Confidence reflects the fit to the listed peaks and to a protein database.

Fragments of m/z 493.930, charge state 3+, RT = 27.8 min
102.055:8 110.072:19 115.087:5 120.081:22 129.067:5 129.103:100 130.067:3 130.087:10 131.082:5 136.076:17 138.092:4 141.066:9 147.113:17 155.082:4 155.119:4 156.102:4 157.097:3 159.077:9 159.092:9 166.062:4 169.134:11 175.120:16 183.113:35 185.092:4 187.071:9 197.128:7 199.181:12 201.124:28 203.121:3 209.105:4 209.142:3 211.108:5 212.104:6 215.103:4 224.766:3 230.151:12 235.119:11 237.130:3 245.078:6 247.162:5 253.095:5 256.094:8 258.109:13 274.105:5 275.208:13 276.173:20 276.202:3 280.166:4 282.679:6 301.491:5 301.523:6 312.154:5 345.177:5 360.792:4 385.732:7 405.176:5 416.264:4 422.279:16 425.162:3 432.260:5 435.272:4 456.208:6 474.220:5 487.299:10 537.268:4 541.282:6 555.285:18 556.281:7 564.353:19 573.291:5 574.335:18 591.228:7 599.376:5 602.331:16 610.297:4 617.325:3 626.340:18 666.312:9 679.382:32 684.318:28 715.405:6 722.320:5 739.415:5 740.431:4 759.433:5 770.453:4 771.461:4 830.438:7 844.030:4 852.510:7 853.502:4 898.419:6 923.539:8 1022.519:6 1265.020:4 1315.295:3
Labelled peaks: 147.113 y1; 275.208 y2; 422.279 y3; 247.162 y4++; 564.353 y5; 282.679 y5++; 679.382 y6; 1022.519 y9; 626.340 y11++; 573.291 b5; 129.103 y1-H2O; 130.087 y1-NH3; 617.325 y11-H2O++; 211.108 b2-H2O; 312.154 b3-H2O; 555.285 b5-H2O; 684.318 b6-H2O; 898.419 b8-H2O; 102.055 a1; 201.124 a2; 258.109 internal N(+0.98)AA; 345.177 internal TKD; 405.176 internal N(+0.98)AAF; 474.220 internal TKDE; 120.081 F immonium
Candidates:
* EVTKDEVN(+0.98)AAFKK: very strong, 99%
Chemical formula: C65H106N16O23
Theoretical neutral mass: 1478.7617 Da
Matched intensity: 45%
Bond coverage: 9 of 12
Protein: Type I glyceraldehyde-3-phosphate dehydrogenase (gap, A0ABY6I3E6)
Location: 252-264
Protein's organism: Streptomyces peucetius

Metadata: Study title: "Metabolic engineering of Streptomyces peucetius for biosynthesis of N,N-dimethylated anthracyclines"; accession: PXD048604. The sample was prepared from Streptomyces peucetius subsp. caesius. Protease: trypsin. Mass spectrometer Q Exactive HF, fragmentation HCD.